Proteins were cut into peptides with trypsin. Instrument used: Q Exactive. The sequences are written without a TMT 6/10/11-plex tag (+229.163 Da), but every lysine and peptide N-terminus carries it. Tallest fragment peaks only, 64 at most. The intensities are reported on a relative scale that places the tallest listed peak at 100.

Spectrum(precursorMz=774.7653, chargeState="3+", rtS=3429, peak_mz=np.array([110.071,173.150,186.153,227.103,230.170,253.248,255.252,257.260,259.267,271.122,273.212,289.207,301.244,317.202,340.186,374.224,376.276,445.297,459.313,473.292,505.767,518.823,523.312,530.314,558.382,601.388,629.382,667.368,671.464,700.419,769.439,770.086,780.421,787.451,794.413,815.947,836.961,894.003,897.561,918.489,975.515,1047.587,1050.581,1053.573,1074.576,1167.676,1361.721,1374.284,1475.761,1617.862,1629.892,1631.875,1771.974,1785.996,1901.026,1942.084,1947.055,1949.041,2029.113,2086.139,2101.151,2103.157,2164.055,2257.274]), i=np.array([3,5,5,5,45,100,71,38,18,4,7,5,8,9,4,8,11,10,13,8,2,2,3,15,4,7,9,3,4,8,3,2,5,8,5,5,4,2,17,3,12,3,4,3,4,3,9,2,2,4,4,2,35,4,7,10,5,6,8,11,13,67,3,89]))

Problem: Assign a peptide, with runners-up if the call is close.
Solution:
* SGVGVASMGVMRPELVM[Oxidation]K (0.99)

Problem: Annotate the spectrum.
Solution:
intact tag: 230.17
a1: 289.21
b1: 317.20
b2: 374.22
y1: 376.28
a3: 445.30
y2-CH4SO: 459.31
b3: 473.29
y2: 523.31
b4: 530.31
y3-CH4SO: 558.38
a5: 601.39
b5: 629.38
y4-CH4SO: 671.46
b6: 700.42
b7-H2O: 769.44
b7: 787.45
b14²⁺: 794.41
y6-CH4SO: 897.56
b8: 918.49
b9: 975.52
b10: 1074.58
b12: 1361.72
y13-CH4SO: 1629.89
y15-CH4SO: 1786.00
y17-CH4SO: 1942.08

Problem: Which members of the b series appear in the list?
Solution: b1, b2, b3, b4, b5, b6, b7, b8, b9, b10, b12 and b14.